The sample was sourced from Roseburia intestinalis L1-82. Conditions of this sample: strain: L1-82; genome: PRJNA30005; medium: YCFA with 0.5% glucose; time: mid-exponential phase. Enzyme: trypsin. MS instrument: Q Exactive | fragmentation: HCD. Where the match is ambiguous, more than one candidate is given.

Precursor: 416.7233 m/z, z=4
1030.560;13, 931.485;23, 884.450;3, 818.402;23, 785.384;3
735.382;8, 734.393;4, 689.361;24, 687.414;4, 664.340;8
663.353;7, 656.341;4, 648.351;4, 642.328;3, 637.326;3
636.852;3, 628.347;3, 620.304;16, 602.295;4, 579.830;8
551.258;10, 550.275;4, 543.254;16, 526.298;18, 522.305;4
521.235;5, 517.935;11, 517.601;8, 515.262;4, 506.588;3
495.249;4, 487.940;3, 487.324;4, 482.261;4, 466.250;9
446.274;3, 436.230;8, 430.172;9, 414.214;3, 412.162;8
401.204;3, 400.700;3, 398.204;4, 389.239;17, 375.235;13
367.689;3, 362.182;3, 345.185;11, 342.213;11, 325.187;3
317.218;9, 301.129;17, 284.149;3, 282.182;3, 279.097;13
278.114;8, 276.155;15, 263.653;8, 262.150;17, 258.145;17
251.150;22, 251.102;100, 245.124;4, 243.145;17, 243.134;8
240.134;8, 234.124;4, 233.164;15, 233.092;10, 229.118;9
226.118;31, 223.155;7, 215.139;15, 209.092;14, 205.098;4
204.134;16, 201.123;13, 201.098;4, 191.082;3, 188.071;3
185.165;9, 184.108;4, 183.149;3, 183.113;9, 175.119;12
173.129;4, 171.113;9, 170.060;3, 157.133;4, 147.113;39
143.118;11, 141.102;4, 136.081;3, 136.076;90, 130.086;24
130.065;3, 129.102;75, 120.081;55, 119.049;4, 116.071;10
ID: IDYNKVLEYHIEK, probability 0.99
Mods: none | Molecular formula: C77H118N18O23 | Monoisotopic mass: 1662.8617 Da | Share of listed intensity explained: 44% | Bonds covered: 12 of 12 | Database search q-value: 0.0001 | From protein: Glucose-1-phosphate adenylyltransferase (glgD, C7G8C4) | Protein positions: 130-142 | Organism: Roseburia intestinalis | Residues whose order the peaks leave open: none
Assignments:
147.113	y1
276.155	y2
389.239	y3
526.298	y4
263.653	y4(2+)
689.361	y5
345.185	y5(2+)
818.402	y6
931.485	y7
466.250	y7(2+)
1030.560	y8
579.830	y9(2+)
636.852	y10(2+)
517.601	y12(3+)
229.118	b2
506.588	b12(3+)
129.102	y1-H2O
130.086	y1-NH3
258.145	y2-H2O
400.700	y6-H2O(2+)
201.123	a2
342.213	internal NKV
412.162	internal EYH-H2O
414.214	internal YHI
430.172	internal EYH
521.235	internal DYNK
543.254	internal LEYH
136.076	imm Y
401.204	y6-H2O(2+)+i
517.935	y12(3+)+i